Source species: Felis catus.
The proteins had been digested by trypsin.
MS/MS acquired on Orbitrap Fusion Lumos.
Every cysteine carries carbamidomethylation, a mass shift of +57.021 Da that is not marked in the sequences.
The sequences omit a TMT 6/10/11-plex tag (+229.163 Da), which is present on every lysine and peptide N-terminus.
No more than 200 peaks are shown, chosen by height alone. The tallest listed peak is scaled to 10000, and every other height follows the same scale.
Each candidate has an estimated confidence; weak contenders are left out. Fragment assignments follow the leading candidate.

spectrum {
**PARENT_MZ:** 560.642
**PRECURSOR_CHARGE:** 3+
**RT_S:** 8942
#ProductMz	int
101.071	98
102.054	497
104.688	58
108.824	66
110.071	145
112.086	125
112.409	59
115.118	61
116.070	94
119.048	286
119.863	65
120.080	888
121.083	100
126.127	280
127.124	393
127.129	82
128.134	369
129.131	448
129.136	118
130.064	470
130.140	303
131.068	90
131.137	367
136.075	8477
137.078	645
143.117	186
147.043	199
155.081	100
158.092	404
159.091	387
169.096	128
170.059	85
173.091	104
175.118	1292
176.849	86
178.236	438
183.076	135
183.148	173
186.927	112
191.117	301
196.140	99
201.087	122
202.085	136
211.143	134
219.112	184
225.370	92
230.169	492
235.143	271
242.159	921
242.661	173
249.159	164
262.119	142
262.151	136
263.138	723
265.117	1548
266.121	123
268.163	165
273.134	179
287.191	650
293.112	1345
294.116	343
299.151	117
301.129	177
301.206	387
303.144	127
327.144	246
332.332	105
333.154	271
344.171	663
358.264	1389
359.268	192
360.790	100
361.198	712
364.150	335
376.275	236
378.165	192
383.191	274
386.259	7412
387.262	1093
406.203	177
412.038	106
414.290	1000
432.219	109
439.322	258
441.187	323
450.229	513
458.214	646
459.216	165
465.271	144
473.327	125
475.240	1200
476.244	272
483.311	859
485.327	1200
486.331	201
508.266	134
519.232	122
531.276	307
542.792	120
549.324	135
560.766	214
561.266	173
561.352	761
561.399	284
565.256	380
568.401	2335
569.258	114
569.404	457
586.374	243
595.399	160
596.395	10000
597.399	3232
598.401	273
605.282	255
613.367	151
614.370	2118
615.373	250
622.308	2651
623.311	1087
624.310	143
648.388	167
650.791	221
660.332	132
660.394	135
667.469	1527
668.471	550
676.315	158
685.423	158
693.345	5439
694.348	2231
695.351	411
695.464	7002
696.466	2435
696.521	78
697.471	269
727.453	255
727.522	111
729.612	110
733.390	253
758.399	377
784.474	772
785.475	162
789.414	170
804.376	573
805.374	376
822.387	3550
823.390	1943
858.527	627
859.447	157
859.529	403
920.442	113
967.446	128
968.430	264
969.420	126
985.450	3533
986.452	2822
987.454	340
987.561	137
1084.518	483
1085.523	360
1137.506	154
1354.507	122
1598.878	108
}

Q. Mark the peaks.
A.
Imm-E	102.054
Imm-R-NH3	112.086
Imm-F	120.080
Imm-F 13C	121.083
reporter	126.127
reporter	127.124
reporter	127.129
reporter	128.134
reporter	129.131
reporter	129.136
reporter	130.140
reporter	131.137
Imm-Y	136.075
Imm-Y 13C	137.078
y1-NH3	158.092
Imm-W	159.091
int(EA-CO)	173.091
y1	175.118
int(EA-H2O)	183.076
int(PL-CO)	183.148
int(AF-CO)	191.117
int(EA)	201.087
int(PL)	211.143
int(AF)	219.112
whole tag	230.169
int(VY-CO)	235.143
int(FN)	262.119
int(VY)	263.138
int(YE-CO)	265.117
int(YE-CO) 13C	266.121
int(NW-CO)	273.134
b1	287.191
int(YE)	293.112
int(YE) 13C	294.116
int(NW)	301.129
y4-NH3^2	303.144
int(AFN)	333.154
y2-NH3	344.171
a2	358.264
a2 13C	359.268
y2	361.198
int(YEA)	364.150
b2	386.259
b2 13C	387.262
y3-NH3	458.214
y3-NH3 13C	459.216
y3	475.240
y3 13C	476.244
b3	483.311
int(AFNW)	519.232
a4	568.401
a4 13C	569.404
b4	596.395
b4 13C	597.399
b4 13C2	598.401
y4-NH3	605.282
y4	622.308
y4 13C	623.311
y4 13C2	624.310
a5	667.469
a5 13C	668.471
y5-NH3	676.315
y5	693.345
y5 13C	694.348
y5 13C2	695.351
b5	695.464
b5 13C	696.466
b5 13C2	697.471
y6-H2O	804.376
y6-H2O 13C	805.374
y6	822.387
y6 13C	823.390
b6	858.527
b6 13C	859.529
y7-H2O	967.446
y7-NH3	968.430
y7	985.450
y7 13C	986.452
y7 13C2	987.454
b7	987.561
y8	1084.518
y8 13C	1085.523

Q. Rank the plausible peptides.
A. GVPLVYEAFNWR
Estimated confidence: 0.99
Lower-ranked matches: none in contention